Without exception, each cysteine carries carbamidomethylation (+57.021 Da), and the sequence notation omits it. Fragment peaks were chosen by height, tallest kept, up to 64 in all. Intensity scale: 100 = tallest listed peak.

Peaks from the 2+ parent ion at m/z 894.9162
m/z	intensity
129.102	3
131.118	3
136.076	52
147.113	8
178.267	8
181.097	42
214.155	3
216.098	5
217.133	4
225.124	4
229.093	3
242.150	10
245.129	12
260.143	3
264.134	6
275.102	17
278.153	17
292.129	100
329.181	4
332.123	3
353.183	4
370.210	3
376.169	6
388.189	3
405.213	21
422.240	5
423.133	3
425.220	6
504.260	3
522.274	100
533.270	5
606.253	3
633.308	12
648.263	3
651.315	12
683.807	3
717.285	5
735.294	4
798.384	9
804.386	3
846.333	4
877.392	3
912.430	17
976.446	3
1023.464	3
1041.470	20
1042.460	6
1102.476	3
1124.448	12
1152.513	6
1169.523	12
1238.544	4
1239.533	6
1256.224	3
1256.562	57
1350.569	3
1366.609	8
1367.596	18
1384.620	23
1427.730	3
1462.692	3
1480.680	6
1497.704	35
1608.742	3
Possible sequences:
#1 YQLQSQENFEPFMK (99%)
PTMs: none; Monoisotopic mass: 1787.8189 Da; Matched intensity: 83%; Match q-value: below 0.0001; Protein: Fatty acid-binding protein, liver (Fabp1, P12710); Species: Mus musculus; Residues whose order the peaks leave open: Y1-Q2
Assigned peaks: 147.113: y1, 278.153: y2, 425.220: y3, 522.274: y4, 651.315: y5, 798.384: y6, 912.430: y7, 1041.470: y8, 1169.523: y9, 1256.562: y10, 1384.620: y11, 1497.704: y12, 292.129: b2, 405.213: b3, 533.270: b4, 129.102: y1-H2O, 260.143: y2-H2O, 504.260: y4-H2O, 633.308: y5-H2O, 1023.464: y8-H2O, 1152.513: y9-NH3, 1238.544: y10-H2O, 1239.533: y10-NH3, 1366.609: y11-H2O, 1367.596: y11-NH3, 683.807: y11-H2O²⁺, 1480.680: y12-NH3, 1608.742: y13-NH3, 804.386: y13-H2O²⁺, 275.102: b2-NH3, 388.189: b3-NH3, 264.134: a2, 214.155: int(QL-CO), 216.098: int(QS), 217.133: int(PF-CO), 242.150: int(QL), 245.129: int(PF), 329.181: int(LQS), 370.210: int(QLQ), 376.169: int(PFM), 136.076: immonium Y

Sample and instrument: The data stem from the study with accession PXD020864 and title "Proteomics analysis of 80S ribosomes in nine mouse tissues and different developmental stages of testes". The sample derives from Mus musculus. Sample details: material: liver; time: adult; extract: 80S ribosome (monosome) proteins. Proteolysis was carried out with trypsin. The measurements used Orbitrap Fusion Lumos as the mass spectrometer and HCD for fragmentation.